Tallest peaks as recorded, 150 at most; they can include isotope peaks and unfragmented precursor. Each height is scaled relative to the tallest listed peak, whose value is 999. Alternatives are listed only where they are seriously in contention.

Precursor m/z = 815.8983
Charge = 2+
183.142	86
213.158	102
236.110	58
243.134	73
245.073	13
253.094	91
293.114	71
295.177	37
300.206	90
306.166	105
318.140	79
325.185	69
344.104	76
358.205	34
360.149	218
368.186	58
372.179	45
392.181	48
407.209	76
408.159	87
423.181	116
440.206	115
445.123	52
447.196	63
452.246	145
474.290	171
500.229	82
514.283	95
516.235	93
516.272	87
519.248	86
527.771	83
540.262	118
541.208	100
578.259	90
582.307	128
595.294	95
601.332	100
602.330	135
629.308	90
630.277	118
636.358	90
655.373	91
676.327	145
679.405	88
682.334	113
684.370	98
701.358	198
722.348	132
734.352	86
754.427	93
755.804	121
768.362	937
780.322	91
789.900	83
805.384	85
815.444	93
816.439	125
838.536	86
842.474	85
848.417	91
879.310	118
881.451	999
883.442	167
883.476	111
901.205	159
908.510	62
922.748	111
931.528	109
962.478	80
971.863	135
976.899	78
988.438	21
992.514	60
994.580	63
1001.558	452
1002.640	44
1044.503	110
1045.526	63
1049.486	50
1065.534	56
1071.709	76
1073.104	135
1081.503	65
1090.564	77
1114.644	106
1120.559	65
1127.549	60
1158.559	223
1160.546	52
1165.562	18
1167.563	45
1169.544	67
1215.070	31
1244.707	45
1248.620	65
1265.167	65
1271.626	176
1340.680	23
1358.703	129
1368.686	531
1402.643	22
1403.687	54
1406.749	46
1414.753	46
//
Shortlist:
#1 FDPINYLGEYLMR (confident, 99%)
PTMs: none
Chemical formula: C76H111N17O21S
Source protein: EF-hand calcium-binding domain-containing protein 5 (Efcab5, A0JP43)
Location: 20-32
Species: Mus musculus
Precursor neutral mass: 1629.782 Da
Order not fixed by the main ion series: F1-D2, G8-E9, Y10-R13
Fragment annotation:
582.31	y4
768.36	y6
881.45	y7
1044.50	y8
1158.56	y9
1271.63	y10
1368.69	y11
360.15	b3
1049.49	b9
676.33	y11-NH3++
325.19	internal-PIN
601.33	internal-PINYL

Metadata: Sample origin: Mus musculus. Sample conditions: material: sperm from caudal epididymis; time: 8 weeks old; multiplexed genotypes: Tmem232 knockout and wild type. Proteolysis: trypsin. MS instrument: timsTOF Pro. Peaks come from MaxQuant's processed lists, in which most multiply charged fragments are given as 1+.